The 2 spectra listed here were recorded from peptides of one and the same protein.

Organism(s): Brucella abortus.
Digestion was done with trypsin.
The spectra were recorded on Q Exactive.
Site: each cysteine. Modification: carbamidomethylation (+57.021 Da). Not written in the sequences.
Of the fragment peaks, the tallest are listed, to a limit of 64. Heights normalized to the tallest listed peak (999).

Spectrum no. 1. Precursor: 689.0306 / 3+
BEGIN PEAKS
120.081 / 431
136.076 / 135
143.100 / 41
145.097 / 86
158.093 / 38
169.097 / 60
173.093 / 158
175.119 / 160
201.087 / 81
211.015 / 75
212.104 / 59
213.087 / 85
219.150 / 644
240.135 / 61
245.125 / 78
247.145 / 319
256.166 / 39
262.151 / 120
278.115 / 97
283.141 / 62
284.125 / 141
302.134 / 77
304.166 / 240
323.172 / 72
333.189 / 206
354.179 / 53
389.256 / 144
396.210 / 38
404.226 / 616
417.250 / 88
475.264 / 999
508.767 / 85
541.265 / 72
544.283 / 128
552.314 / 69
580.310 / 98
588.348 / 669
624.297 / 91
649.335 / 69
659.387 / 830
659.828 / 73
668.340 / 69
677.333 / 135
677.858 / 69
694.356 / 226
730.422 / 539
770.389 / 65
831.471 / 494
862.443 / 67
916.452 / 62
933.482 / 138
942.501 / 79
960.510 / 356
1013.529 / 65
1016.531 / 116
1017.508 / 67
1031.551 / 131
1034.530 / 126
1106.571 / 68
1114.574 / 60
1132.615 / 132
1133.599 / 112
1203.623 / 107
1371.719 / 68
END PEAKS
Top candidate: FVGLYNPAATAETAALAAASR (prob. 0.99)
Fragment annotation: y5+ = 475.264, y7+ = 659.387, y6+ = 588.348, a2+ = 219.150, y4+ = 404.226, y8+ = 730.422, y9+ = 831.471, imm(F) = 120.081, y10+ = 960.510, b2+ = 247.145, b3+ = 304.166, b6+ = 694.356, y3+ = 333.189, y1+ = 175.119, int(AT) = 173.093, a4+ = 389.256, int(TAE-H2O) = 284.125, b9+ = 933.482, imm(Y) = 136.076, b6-NH3+ = 677.333, y11+ = 1031.551, b10+ = 1034.530, y2+ = 262.151, b10-H2O+ = 1016.531, y13+ = 1203.623, b5+ = 580.310, int(YN) = 278.115, b4+ = 417.250, int(AT-CO) = 145.097, int(AE) = 201.087, y10-H2O+ = 942.501, y2-NH3+ = 245.125, int(TAE) = 302.134, int(PAATAE) = 541.265, y15-NH3++ = 677.858, y15+ = 1371.719, b10-NH3+ = 1017.508, b8+ = 862.443, y11-H2O+ = 1013.529, int(NPA) = 283.141, b9-NH3+ = 916.452, int(PAA) = 240.135, int(PA) = 169.097, int(NP) = 212.104, int(NPAA) = 354.179, int(AAL) = 256.166, y1-NH3+ = 158.093

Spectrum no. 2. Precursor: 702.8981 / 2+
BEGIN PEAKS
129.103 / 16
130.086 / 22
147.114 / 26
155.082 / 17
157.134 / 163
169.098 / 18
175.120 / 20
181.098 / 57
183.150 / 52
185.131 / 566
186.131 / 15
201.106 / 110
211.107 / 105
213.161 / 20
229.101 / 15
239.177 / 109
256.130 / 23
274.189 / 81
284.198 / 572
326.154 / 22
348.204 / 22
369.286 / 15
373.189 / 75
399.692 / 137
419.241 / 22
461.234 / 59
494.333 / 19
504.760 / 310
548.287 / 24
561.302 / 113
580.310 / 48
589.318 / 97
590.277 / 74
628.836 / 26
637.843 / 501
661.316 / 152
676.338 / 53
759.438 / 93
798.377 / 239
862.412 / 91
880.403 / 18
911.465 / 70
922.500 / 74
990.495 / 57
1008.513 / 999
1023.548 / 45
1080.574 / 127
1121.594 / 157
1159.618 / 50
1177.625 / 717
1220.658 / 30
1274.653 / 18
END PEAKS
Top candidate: ALVLPIHAEGAGEK (prob. 0.99)
Fragment annotation: y10+ = 1008.513, b3+ = 284.198, b2+ = 185.131, y10++ = 504.760, y8+ = 798.377, a2+ = 157.134, y11+ = 1121.594, y7+ = 661.316, y8++ = 399.692, y11++ = 561.302, y6+ = 590.277, y9+ = 911.465, y5+ = 461.234, y10-H2O+ = 990.495, y12+ = 1220.658, y1+ = 147.114, int(PIHAE) = 548.287, int(PIH) = 348.204, int(PIHA) = 419.241, y1-NH3+ = 130.086, int(LV) = 213.161, b5+ = 494.333, y1-H2O+ = 129.103
Likely co-fragmented peptide: MPPGTYGTVVEVR, charge 2, m/z 703.36; its peaks: y1+ = 175.120, b2+ = 229.101, y2+ = 274.189, b3+ = 326.154, y7+ = 759.438, y8+ = 922.500, y9+ = 1023.548, y10+ = 1080.574, y11+ = 1177.625

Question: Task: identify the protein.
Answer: 6-phosphogluconolactonase (pgl, Q578Q8).

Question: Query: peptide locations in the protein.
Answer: FVGLYNPAATAETAALAAASR (99-119), ALVLPIHAEGAGEK (160-173).

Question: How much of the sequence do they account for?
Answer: 35 of the 232 residues, or 15%.